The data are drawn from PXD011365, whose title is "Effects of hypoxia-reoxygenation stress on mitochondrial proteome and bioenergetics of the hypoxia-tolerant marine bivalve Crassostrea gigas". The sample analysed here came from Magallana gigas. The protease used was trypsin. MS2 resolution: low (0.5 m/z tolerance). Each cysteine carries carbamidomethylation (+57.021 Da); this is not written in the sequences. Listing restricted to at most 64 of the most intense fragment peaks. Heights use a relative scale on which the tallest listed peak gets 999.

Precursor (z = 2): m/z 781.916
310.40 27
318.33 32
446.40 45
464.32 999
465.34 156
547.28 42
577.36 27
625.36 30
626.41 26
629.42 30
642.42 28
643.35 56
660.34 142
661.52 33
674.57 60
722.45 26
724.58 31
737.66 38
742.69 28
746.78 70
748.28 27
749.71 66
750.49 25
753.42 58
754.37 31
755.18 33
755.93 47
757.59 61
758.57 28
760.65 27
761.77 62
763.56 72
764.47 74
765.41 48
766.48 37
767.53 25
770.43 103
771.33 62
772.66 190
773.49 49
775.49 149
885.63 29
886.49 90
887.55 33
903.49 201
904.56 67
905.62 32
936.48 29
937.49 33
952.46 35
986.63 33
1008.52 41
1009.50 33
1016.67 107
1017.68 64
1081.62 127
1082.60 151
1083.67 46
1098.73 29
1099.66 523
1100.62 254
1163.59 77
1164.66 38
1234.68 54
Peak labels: 464.32 y4, 577.36 y5 +I, 775.49 y7 +PT, 903.49 y8 +Q, 1016.67 y9 +I, 1163.59 y10 +M[Oxidation], 1234.68 y11 +A, 547.28 b5, 660.34 b6 +I, 986.63 b9 +QPT, 1099.66 b10 +I, 886.49 y8-NH3, 642.42 b6-H2O, 643.35 b6-NH3, 770.43 b7-H2O, 1081.62 b10-H2O, 1082.60 b10-NH3, 772.66 precursor-H2O++, 465.34 y4 isotope, 661.52 b6 isotope, 887.55 y8-NH3 isotope, 904.56 y8 isotope, 1017.68 y9 isotope, 1083.67 b10-NH3 isotope, 1100.62 b10 isotope, 1164.66 y10 isotope
Putative peptide: TNLAM[Oxidation]IQPTIPGYK
Est. probability: 99%
Elemental formula: C70H115N17O21S
Calculated monoisotopic mass: 1561.8174 Da
Explained intensity: 71%
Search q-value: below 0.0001